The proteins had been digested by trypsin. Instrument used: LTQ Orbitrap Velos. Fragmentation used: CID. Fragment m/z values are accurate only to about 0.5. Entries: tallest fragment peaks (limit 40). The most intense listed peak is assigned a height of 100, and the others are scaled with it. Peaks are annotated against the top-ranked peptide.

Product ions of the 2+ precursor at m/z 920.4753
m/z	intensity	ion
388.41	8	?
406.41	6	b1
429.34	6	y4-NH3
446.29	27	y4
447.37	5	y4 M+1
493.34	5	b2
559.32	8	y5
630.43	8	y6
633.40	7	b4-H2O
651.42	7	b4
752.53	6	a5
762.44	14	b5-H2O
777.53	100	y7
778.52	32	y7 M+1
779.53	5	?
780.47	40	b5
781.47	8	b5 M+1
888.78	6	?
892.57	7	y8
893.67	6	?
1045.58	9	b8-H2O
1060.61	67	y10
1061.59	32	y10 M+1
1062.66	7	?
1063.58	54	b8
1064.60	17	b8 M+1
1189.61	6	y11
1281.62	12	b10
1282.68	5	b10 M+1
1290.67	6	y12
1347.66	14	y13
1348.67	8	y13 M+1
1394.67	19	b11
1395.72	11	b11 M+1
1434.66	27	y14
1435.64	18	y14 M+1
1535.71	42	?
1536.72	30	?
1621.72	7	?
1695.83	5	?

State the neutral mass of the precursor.
M = (m/z − 1.00728) × 2 = 1838.936 Da.

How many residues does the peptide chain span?
15 residues in total.

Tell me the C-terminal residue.
Arginine [R].

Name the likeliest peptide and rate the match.
(itraq8)-TSGTEPADFALPSSR 0.99